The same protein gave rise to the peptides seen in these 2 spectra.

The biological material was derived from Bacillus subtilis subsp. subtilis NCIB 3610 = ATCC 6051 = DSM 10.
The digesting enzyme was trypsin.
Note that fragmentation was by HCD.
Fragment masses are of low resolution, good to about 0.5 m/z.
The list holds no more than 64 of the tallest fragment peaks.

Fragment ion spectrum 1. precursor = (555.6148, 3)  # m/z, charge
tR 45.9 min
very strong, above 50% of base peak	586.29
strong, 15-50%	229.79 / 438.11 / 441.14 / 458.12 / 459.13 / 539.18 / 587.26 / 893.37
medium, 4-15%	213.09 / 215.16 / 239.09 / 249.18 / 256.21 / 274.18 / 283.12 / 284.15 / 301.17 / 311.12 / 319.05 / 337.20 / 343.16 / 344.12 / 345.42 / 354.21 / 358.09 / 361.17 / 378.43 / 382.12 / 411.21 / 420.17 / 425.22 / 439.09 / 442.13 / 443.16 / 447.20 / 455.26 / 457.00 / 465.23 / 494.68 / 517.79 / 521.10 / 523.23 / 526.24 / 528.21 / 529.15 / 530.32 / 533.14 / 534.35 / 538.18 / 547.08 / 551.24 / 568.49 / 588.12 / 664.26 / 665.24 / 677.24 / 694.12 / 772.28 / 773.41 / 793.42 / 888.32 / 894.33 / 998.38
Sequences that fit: {"AQHTLLNDWGAPWR": "confident, 99%"}
Matched peaks:
229.79 y3^2+
319.05 b3-18
337.20 b3
344.12 y2-17
361.17 y2
420.17 b4-18
438.11 b4
441.14 y3-17
447.20 b8^2+
458.12 y3
459.13 y3 iso1
523.23 a5
529.15 y4
533.14 b5-18
551.24 b5
586.29 y5
587.26 y5 iso1
664.26 b6
772.28 y6
893.37 b8
894.33 b8 iso1

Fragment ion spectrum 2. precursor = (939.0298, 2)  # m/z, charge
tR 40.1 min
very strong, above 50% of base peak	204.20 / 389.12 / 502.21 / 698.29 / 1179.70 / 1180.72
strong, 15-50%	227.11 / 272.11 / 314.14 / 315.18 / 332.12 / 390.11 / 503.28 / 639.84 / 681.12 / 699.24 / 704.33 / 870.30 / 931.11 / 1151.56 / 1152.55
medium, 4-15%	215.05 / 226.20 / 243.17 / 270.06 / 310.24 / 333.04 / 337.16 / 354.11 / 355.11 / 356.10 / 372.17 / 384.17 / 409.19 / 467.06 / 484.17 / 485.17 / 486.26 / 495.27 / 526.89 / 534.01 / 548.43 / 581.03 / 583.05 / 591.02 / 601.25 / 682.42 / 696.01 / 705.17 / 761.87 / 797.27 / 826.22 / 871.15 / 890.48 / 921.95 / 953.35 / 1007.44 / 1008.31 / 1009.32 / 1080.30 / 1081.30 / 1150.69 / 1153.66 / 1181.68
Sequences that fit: {"LIEDEGGRPLVPVIGQGK": "confident, 99%"}
Matched peaks:
204.20 y2
227.11 b2
314.14 y3-18
315.18 y3-17
332.12 y3
356.10 b3
372.17 y4-17
389.12 y4
390.11 y4 iso1
485.17 y5-17
502.21 y5
503.28 y5 iso1
601.25 y6
639.84 y13^2+
698.29 y7
704.33 y14^2+
761.87 y15^2+
797.27 y8
870.30 b8
871.15 b8 iso1
1007.44 y10
1179.70 b11

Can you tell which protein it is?
Uncharacterized protein YxeQ (yxeQ, P54956).

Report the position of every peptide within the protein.
LIEDEGGRPLVPVIGQGK (55-72), AQHTLLNDWGAPWR (244-257).

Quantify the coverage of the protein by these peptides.
32 of 445 residues (7%).